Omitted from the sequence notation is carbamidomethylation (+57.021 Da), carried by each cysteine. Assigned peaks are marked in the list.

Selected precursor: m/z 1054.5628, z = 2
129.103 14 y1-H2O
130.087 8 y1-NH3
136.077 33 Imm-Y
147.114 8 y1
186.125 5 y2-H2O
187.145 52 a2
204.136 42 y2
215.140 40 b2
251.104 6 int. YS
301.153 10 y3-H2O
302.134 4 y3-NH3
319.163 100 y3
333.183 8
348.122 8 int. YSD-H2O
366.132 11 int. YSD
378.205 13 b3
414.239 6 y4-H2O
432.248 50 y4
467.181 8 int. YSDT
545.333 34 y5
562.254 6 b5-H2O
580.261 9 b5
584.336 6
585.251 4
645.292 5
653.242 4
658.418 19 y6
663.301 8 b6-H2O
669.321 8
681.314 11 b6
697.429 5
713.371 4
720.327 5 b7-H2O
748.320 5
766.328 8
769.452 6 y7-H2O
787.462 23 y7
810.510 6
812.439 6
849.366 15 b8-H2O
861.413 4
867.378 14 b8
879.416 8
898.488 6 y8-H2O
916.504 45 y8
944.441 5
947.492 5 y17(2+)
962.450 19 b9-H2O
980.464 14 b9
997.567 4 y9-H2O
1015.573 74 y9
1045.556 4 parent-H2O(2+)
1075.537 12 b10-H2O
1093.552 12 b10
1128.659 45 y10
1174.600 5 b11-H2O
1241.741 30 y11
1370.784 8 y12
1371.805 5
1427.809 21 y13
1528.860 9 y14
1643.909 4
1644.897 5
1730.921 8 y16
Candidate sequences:
  TLYSDTGELIVEELLLN[+0.9840]GK | 0.99
Mods: deamidation on N17; Formula: C94H154N20O34; Error: +8.3 ppm; Bond coverage: 16 of 18; From protein: DNA-directed RNA polymerase III subunit RPC3 (POLR3C, Q9BUI4); Residues: 97-115; Protein's organism: Homo sapiens

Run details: Source species: Homo sapiens. The proteins underwent trypsin digestion. MS/MS fragmentation: HCD.